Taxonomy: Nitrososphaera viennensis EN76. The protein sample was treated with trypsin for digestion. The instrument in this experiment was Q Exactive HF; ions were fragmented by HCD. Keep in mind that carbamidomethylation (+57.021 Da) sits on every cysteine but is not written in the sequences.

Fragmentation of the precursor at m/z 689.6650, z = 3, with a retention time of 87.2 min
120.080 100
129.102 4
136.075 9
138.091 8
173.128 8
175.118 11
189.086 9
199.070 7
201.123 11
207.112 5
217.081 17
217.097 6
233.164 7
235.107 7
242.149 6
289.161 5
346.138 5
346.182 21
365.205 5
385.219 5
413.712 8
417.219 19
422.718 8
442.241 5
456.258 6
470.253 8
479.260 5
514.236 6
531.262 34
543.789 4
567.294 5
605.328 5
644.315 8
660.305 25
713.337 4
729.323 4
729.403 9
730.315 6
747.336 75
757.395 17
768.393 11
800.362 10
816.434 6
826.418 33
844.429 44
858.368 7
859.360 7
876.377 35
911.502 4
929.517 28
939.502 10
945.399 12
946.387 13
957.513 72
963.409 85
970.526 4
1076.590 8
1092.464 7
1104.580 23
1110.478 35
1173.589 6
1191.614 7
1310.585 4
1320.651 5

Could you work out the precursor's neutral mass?
By the relation M = (m/z − 1.00728) × 3, M is 2065.973 Da.

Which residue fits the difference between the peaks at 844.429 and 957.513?
The residue mass of leucine or isoleucine (L/I) is 113.084, which matches the gap of 113.084.

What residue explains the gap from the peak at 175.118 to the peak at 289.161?
A gap of 114.043 fits asparagine (N), residue mass 114.043.

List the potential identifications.
DLRGW[+15.9949]LSLFSESENAGNR
Certainty: 90%
Other candidates: none

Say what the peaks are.
175.118: y1 +R; 289.161: y2 +N; 346.182: y3 +G; 417.219: y4 +A; 531.262: y5 +N; 660.305: y6 +E; 747.336: y7 +S; 876.377: y8 +E; 963.409: y9 +S; 1110.478: y10 +F; 1310.585: y12 +SL; 385.219: b3 +DLR; 442.241: b4 +G; 644.315: b5 +W[+15.9949]; 757.395: b6 +L; 844.429: b7 +S; 422.718: b7++; 957.513: b8 +L; 479.260: b8++; 1104.580: b9 +F; 1191.614: b10 +S; 1320.651: b11 +E; 514.236: y5-NH3; 729.323: y7-H2O; 730.315: y7-NH3; 858.368: y8-H2O; 945.399: y9-H2O; 946.387: y9-NH3; 1092.464: y10-H2O; 826.418: b7-H2O; 413.712: b7-H2O++; 939.502: b8-H2O; 470.253: b8-H2O++; 543.789: b9-H2O++; 201.123: a2; 729.403: a6; 816.434: a7; 929.517: a8; 1076.590: a9; 189.086: int. SE-CO; 199.070: int. SE-H2O; 207.112: int. FS-CO; 217.081: int. SE; 217.097: int. FS-H2O; 235.107: int. FS; 120.080: imm(F)